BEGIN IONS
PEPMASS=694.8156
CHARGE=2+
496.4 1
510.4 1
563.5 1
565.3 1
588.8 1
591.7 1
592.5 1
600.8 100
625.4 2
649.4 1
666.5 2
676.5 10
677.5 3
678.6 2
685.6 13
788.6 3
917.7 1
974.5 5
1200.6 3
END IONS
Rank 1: GMPEGEYDLGGQK(+8.01)
Probability correct: 99%
Lower-ranked matches: none
Formula: C52[13C]6H89N13[15N]2O22S
Calculated mass: 1387.6169 Da
Precursor mass error: -0.2 ppm
Share of listed intensity explained: 79%
Bond coverage: 4 of 12
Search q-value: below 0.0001
Protein match: N-acetylglucosamine-6-phosphate deacetylase (nagA, A0A0H3K7G5)
Location: 290-302
Taxon: Staphylococcus aureus
Observed mass: 1387.617 Da
Stretches of unproven order: P3-E6, Y7-D8, L9-K13
Fragment ions: {"y5": 510.4, "y7": 788.6, "y11": 1200.6, "y11^2": 600.8, "y12^2": 666.5, "p-H2O^2": 685.6}

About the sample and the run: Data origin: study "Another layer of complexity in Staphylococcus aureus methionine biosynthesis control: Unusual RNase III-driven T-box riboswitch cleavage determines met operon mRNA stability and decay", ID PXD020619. Source species: Staphylococcus aureus subsp. aureus str. Newman. Conditions of this sample: strain: Newman; material: cells; medium: chemically defined medium without methionine; treatment: methionine addition after methionine deprivation; dose: 10 mM methionine. Peptides were produced with trypsin as the protease. Low-resolution MS/MS; allow 0.5 m/z on fragment masses.